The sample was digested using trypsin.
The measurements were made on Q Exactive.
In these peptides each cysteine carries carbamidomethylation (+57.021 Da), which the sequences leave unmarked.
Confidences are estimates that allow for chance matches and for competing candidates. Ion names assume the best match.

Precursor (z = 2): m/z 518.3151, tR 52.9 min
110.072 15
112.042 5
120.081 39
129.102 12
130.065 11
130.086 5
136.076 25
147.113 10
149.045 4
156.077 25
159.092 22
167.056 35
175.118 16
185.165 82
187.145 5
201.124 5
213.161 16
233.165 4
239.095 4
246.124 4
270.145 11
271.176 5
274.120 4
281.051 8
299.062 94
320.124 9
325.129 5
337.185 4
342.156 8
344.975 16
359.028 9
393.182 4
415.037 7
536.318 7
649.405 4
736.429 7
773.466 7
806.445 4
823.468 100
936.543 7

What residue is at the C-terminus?
R, that is, arginine.

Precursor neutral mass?
Evaluating 2 × (m/z − 1.00728) gives 1034.616 Da.

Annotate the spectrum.
y1 +R at 175.118, y4 +FTL at 536.318, y5 +L at 649.405, y6 +S at 736.429, y7 +S at 823.468, y8 +I at 936.543, b2 +VI at 213.161, y2-NH3 at 271.176, y7-NH3 at 806.445, a2 at 185.165, internal IS at 201.124, imm. F at 120.081

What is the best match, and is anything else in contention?
VISSLFTLR
P(correct): 0.99
Competing matches: nothing close

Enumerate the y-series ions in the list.
y1, y4, y5, y6, y7 and y8.